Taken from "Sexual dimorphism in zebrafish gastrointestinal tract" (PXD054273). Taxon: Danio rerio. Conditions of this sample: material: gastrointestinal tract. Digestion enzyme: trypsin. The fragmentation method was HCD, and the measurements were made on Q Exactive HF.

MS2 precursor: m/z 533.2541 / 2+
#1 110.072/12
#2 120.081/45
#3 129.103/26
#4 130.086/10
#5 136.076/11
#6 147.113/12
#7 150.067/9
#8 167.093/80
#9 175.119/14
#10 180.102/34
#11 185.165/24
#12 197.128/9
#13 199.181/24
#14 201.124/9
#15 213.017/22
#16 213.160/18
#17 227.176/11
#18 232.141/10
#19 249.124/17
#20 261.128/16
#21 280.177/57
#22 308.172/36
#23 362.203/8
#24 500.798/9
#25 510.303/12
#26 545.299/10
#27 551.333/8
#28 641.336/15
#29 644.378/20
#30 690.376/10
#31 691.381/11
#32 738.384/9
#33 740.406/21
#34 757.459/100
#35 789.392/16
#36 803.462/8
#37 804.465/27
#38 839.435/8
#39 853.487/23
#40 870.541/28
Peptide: FEDAAGAAWK
Conf.: 60%
Precursor neutral mass: 1064.494 Da
Peaks accounted for:
mz,ion
147.113,y_1
789.392,y_8
129.103,y_1-H2O
130.086,y_1-NH3
249.124,a_2
120.081,imm. F